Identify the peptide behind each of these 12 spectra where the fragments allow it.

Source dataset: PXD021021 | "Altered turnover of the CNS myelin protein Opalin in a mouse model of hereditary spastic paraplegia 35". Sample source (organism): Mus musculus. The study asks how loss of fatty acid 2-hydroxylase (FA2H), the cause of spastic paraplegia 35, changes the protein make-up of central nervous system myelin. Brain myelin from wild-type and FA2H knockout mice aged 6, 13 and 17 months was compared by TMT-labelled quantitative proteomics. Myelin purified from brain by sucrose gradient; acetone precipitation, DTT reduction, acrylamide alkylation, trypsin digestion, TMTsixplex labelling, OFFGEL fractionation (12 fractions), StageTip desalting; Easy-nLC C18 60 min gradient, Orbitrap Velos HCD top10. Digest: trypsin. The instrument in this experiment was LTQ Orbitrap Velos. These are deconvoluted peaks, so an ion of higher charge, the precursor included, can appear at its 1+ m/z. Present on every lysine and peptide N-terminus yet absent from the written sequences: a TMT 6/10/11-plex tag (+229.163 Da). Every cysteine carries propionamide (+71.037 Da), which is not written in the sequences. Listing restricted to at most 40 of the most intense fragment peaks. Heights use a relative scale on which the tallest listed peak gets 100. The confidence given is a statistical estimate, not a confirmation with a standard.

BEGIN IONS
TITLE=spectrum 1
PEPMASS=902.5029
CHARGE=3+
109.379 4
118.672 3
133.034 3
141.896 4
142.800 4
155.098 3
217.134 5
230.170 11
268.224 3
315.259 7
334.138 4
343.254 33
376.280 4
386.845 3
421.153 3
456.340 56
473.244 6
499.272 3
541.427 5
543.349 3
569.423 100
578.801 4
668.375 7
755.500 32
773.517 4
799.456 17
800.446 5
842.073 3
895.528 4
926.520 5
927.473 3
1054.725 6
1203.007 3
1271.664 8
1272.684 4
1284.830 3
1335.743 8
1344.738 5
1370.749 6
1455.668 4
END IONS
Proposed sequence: ILDGGNPFLDVPQALNATTYK (prob. 0.90)
PTMs: only the fixed ones
Precursor mass error: +1.0 ppm
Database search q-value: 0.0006
Source protein: PH and SEC7 domain-containing protein 2 (Psd2, Q6P1I6)
Observed mass: 2704.487 Da
Assigned peaks:
- 376.280: y1 +K
- 926.520: y6
- 1335.743: y10
- 668.375: y10++
- 343.254: b1 +I
- 456.340: b2 +L
- 799.456: b6
- 1271.664: b10
- 1370.749: b11 +V
- 315.259: a1
- 230.170: tag ion

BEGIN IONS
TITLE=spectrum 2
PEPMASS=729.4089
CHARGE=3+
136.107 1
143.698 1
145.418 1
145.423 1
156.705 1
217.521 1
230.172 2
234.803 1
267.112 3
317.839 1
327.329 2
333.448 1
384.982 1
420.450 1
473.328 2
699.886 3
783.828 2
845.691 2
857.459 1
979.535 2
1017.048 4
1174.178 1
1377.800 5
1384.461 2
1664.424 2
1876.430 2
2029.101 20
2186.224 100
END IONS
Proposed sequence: SLYSEPFKECPK (prob. 0.60)
Observed mass: 2185.205 Da
Assigned peaks:
- 473.328: y2 +PK
- 1377.800: y7
- 857.459: b10++
- 2186.224: parent
- 230.172: tag ion

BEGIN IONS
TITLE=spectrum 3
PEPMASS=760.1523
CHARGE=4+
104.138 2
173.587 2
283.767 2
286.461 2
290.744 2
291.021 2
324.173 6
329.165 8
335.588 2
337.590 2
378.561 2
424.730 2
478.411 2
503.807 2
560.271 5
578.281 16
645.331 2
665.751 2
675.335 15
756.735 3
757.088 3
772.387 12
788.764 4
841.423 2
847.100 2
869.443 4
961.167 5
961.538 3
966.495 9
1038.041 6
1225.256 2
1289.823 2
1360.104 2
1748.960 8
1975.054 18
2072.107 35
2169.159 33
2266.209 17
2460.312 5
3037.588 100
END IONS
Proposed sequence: SCSPPPPPPEPTSEGRDSGKEK (prob. 0.90)
PTMs: only the fixed ones
Precursor mass error: +0.2 ppm
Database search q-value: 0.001
Source protein: Breast carcinoma-amplified sequence 1 homolog (Bcas1, Q80YN3)
Observed mass: 3036.580 Da
Assigned peaks:
- 1748.960: y12
- 1975.054: y14 +PE
- 2072.107: y15 +P
- 2169.159: y16 +P
- 2266.209: y17 +P
- 2460.312: y19 +PP
- 578.281: b3 +SCS
- 675.335: b4 +P
- 772.387: b5 +P
- 869.443: b6 +P
- 966.495: b7 +P
- 560.271: b3-H2O
- 3037.588: parent

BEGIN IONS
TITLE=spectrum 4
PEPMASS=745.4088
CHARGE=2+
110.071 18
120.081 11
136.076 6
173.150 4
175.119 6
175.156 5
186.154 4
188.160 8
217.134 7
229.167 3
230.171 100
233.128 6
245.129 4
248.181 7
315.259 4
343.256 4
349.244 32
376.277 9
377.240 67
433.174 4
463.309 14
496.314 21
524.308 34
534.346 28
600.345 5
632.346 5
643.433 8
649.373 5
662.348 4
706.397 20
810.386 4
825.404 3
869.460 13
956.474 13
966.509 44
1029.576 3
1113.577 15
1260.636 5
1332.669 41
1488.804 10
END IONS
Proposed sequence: FFPYGDASK (prob. 0.99)
PTMs: only the fixed ones
Precursor mass error: +0.8 ppm
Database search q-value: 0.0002
Observed mass: 1488.803 Da
Assigned peaks:
- 376.277: y1 +K
- 463.309: y2 +S
- 534.346: y3 +A
- 649.373: y4 +D
- 706.397: y5 +G
- 869.460: y6 +Y
- 966.509: y7 +P
- 1113.577: y8 +F
- 377.240: b1 +F
- 524.308: b2 +F
- 956.474: b6
- 632.346: y4-NH3
- 349.244: a1
- 496.314: a2
- 217.134: FP-CO internal
- 245.129: FP internal
- 433.174: PYGD internal
- 120.081: immonium F
- 136.076: immonium Y
- 230.171: tag ion

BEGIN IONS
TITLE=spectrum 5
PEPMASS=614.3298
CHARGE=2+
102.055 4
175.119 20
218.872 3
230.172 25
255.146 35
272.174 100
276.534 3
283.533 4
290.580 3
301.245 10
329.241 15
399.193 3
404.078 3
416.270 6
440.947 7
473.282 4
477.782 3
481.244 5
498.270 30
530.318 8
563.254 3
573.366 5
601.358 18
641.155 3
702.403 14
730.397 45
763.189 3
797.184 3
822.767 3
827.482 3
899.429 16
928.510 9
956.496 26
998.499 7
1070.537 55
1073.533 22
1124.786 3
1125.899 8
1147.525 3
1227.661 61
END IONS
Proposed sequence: VSNAEPEPR (prob. 0.99)
PTMs: only the fixed ones
Precursor mass error: -0.6 ppm
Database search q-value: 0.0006
Source protein: Septin-8 (Septin8, Q8CHH9)
Observed mass: 1226.645 Da
Assigned peaks:
- 175.119: y1 +R
- 272.174: y2 +P
- 498.270: y4 +PE
- 899.429: y8
- 329.241: b1 +V
- 416.270: b2 +S
- 530.318: b3 +N
- 601.358: b4 +A
- 730.397: b5 +E
- 956.496: b7 +PE
- 255.146: y2-NH3
- 481.244: y4-NH3
- 301.245: a1
- 702.403: a5
- 1227.661: parent
- 102.055: immonium E
- 230.172: tag ion

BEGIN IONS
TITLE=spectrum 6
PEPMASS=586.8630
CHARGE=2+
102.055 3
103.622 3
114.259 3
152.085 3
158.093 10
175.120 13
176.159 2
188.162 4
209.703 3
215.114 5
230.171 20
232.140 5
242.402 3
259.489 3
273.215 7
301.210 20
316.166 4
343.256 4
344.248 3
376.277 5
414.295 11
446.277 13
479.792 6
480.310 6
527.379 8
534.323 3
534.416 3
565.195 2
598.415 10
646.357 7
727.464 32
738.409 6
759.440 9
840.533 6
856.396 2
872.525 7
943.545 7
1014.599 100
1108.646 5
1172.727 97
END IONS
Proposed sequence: AILAELTGR (prob. 0.99)
PTMs: only the fixed ones
Precursor mass error: -1.1 ppm
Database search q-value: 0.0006
Source protein: Pyruvate dehydrogenase E1 component subunit alpha, somatic form, mitochondrial (Pdha1, P35486)
Observed mass: 1171.711 Da
Assigned peaks:
- 175.120: y1 +R
- 232.140: y2 +G
- 446.277: y4 +LT
- 646.357: y6 +AE
- 759.440: y7 +L
- 872.525: y8 +I
- 301.210: b1 +A
- 414.295: b2 +I
- 527.379: b3 +L
- 598.415: b4 +A
- 727.464: b5 +E
- 840.533: b6 +L
- 158.093: y1-NH3
- 215.114: y2-NH3
- 316.166: y3-NH3
- 273.215: a1
- 1172.727: parent
- 102.055: immonium E
- 230.171: tag ion

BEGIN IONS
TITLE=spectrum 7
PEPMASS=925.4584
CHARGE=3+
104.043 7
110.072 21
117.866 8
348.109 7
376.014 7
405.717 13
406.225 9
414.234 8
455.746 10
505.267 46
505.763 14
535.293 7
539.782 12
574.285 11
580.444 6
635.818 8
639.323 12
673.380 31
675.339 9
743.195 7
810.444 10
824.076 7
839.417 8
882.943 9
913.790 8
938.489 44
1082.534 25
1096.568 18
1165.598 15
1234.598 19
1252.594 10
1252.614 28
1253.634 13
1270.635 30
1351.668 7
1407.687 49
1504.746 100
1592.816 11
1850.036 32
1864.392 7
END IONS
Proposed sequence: ETAAAHQASSSPPIDAATAEPYGFR (prob. 0.90)
PTMs: only the fixed ones
Precursor mass error: +0.8 ppm
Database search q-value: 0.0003
Source protein: Microtubule-associated protein 1B (Map1b, P14873)
Observed mass: 2773.353 Da
Assigned peaks:
- 639.323: y5
- 839.417: y7 +AE
- 1082.534: y10 +AAT
- 1407.687: y13 +PID
- 1504.746: y14 +P
- 673.380: b5
- 810.444: b6 +H
- 405.717: b6++
- 938.489: b7 +Q
- 505.267: b8++ +A
- 1096.568: b9 +S
- 1270.635: b11 +SS
- 635.818: b11++
- 539.782: b9-H2O++
- 1165.598: b10-H2O
- 1252.614: b11-H2O
- 675.339: b12-H2O++
- 110.072: immonium H

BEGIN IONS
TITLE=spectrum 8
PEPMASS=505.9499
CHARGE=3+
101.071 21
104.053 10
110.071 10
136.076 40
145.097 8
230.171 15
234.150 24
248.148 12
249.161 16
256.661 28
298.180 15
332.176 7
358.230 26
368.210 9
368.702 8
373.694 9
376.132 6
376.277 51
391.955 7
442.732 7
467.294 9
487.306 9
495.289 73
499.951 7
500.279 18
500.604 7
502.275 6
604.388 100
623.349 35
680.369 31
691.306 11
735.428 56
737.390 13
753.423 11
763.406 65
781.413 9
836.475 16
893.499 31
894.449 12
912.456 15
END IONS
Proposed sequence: QHQGTMVEK (prob. 0.99)
PTMs: only the fixed ones
Precursor mass error: -0.1 ppm
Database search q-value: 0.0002
Source protein: Transmembrane protease serine 5 (Tmprss5, Q9ER04)
Observed mass: 1514.828 Da
Assigned peaks:
- 376.277: y1 +K
- 604.388: y3 +VE
- 735.428: y4 +M
- 836.475: y5 +T
- 893.499: y6 +G
- 358.230: b1 +Q
- 495.289: b2 +H
- 248.148: b2++
- 623.349: b3 +Q
- 680.369: b4 +G
- 781.413: b5 +T
- 912.456: b6 +M
- 487.306: y2-H2O
- 502.275: y7-H2O++
- 332.176: b4-NH3++
- 763.406: b5-H2O
- 894.449: b6-H2O
- 467.294: a2
- 753.423: a5
- 499.951: parent-H2O+++
- 500.279: parent-NH3+++
- 101.071: immonium Q
- 104.053: immonium M
- 110.071: immonium H
- 230.171: tag ion

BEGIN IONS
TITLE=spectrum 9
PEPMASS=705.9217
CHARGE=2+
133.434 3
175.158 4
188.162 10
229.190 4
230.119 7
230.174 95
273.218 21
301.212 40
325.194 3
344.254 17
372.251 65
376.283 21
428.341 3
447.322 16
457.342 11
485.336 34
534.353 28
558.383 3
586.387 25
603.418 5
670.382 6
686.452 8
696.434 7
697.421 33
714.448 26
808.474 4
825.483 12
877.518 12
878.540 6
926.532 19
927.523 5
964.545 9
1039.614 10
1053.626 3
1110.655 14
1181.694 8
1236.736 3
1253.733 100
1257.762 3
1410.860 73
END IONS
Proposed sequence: AALTQYSAK (prob. 0.99)
PTMs: only the fixed ones
Precursor mass error: +0.3 ppm
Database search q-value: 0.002
Source protein: SRC kinase signaling inhibitor 1 (Srcin1, Q9QWI6)
Observed mass: 1409.829 Da
Assigned peaks:
- 376.283: y1 +K
- 447.322: y2 +A
- 534.353: y3 +S
- 697.421: y4 +Y
- 825.483: y5 +Q
- 926.532: y6 +T
- 1039.614: y7 +L
- 1110.655: y8 +A
- 301.212: b1 +A
- 372.251: b2 +A
- 485.336: b3 +L
- 586.387: b4 +T
- 714.448: b5 +Q
- 877.518: b6 +Y
- 964.545: b7 +S
- 696.434: b5-H2O
- 273.218: a1
- 344.254: a2
- 457.342: a3
- 686.452: a5
- 1410.860: parent
- 230.119: TQ internal
- 230.174: tag ion

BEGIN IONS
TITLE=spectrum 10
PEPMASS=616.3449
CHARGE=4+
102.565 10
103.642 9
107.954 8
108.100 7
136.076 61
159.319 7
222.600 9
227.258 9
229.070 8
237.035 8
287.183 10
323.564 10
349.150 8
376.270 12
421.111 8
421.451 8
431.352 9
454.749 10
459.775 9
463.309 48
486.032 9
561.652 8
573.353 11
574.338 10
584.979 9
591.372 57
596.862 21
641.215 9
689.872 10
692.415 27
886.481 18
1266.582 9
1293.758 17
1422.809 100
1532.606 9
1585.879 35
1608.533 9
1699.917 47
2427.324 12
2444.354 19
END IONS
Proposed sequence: KFVEVMTEYNATQSK (prob. 0.99)
PTMs: only the fixed ones
Precursor mass error: +0.4 ppm
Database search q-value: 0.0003
Source protein: Syntaxin-1B (Stx1b, P61264)
Observed mass: 2461.350 Da
Assigned peaks:
- 463.309: y2 +SK
- 591.372: y3 +Q
- 692.415: y4 +T
- 596.862: b6++
- 1293.758: b7 +T
- 1422.809: b8 +E
- 1585.879: b9 +Y
- 1699.917: b10 +N
- 573.353: y3-H2O
- 574.338: y3-NH3
- 287.183: y3-H2O++
- 349.150: YNA internal
- 136.076: immonium Y

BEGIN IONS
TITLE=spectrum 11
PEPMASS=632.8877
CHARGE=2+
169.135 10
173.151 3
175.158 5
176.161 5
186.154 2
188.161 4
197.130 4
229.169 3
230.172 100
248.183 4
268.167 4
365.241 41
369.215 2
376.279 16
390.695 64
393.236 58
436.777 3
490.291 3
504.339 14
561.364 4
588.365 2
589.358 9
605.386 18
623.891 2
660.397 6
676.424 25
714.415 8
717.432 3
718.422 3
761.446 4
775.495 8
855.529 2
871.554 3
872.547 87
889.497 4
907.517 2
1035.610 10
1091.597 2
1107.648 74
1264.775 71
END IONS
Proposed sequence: YPVATQK (prob. 0.99)
PTMs: only the fixed ones
Precursor mass error: +1.2 ppm
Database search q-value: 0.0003
Source protein: Microtubule-associated protein 1A (Map1a, Q9QYR6)
Observed mass: 1263.761 Da
Assigned peaks:
- 376.279: y1 +K
- 504.339: y2 +Q
- 605.386: y3 +T
- 676.424: y4 +A
- 775.495: y5 +V
- 872.547: y6 +P
- 436.777: y6++
- 393.236: b1 +Y
- 490.291: b2 +P
- 589.358: b3 +V
- 660.397: b4 +A
- 761.446: b5 +T
- 889.497: b6 +Q
- 588.365: y3-NH3
- 365.241: a1
- 561.364: a3
- 623.891: parent-H2O++
- 1264.775: parent
- 169.135: PV-CO internal
- 197.130: PV internal
- 268.167: PVA internal
- 369.215: PVAT internal
- 230.172: tag ion

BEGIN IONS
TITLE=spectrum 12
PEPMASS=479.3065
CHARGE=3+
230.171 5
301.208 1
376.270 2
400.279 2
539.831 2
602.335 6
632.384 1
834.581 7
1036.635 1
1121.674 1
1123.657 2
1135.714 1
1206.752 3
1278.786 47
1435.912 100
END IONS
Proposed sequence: AVSDTKK (prob. 0.90)
PTMs: only the fixed ones
Precursor mass error: -2.6 ppm
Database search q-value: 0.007
Observed mass: 1434.898 Da
Assigned peaks:
- 376.270: y1 +K
- 834.581: y3 +TK
- 1036.635: y5 +SD
- 1135.714: y6 +V
- 301.208: b1 +A
- 400.279: b2 +V
- 602.335: b4 +SD
- 1435.912: parent
- 230.171: tag ion